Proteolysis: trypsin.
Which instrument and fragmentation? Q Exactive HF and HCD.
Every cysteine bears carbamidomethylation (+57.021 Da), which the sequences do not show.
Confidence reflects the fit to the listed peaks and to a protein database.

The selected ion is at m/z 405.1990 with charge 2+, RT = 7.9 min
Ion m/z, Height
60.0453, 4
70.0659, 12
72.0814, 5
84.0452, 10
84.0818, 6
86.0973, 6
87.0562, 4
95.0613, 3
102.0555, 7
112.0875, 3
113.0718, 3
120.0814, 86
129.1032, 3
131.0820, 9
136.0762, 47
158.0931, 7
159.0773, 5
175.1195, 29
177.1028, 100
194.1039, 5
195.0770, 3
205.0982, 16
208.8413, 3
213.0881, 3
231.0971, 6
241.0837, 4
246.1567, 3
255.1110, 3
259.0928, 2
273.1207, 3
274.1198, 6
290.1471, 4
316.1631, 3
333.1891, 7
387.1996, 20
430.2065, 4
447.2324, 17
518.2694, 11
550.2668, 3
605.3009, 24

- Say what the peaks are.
  175.12 → y1
246.16 → y2
333.19 → y3
447.23 → y4
518.27 → y5
605.30 → y6
205.10 → b2
158.09 → y1-NH3
316.16 → y3-NH3
430.21 → y4-NH3
274.12 → b3-H2O
177.10 → a2
131.08 → int(SA-CO)
159.08 → int(SA)
255.11 → int(SAN-H2O)
273.12 → int(SAN)
60.05 → immonium S
87.06 → immonium N
112.09 → immonium R-NH3
120.08 → immonium F

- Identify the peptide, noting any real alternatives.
  GFSANSAR - near certain, 99%

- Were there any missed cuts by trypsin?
  No missed cleavages.